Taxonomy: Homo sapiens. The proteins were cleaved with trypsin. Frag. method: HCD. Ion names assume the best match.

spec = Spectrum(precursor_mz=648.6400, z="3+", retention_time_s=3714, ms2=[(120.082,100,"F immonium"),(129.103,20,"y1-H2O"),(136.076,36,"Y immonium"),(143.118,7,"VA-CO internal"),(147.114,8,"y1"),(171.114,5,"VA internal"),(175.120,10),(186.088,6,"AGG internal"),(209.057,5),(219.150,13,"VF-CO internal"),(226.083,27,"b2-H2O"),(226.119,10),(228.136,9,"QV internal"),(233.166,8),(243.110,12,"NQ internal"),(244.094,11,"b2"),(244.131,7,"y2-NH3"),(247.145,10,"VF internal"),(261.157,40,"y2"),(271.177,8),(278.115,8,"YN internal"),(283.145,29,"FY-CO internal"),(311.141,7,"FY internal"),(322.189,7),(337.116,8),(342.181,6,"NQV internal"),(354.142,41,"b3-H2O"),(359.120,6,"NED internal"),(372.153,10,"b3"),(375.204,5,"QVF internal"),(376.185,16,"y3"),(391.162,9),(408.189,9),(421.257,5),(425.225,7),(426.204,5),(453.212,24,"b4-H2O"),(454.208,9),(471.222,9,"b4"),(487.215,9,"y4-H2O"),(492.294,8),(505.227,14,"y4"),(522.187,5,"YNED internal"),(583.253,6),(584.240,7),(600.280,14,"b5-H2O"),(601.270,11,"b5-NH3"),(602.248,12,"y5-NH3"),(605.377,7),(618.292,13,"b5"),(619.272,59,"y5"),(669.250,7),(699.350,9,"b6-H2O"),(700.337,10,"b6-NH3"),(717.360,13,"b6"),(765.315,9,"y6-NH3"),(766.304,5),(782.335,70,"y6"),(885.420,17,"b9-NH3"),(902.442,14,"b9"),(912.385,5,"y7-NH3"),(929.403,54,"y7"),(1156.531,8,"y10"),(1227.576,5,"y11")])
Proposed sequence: ENQVFVAGGLFYNEDNK
Estimated confidence: highly likely
PTMs: none; Calculated mass: 1942.9061 Da; Precursor mass error: -4.1 ppm; Matched intensity: 86%; Bonds covered: 14 of 16; Organism: Homo sapiens; Precursor neutral mass: 1942.898 Da; Residues the ladder does not order: E1-N2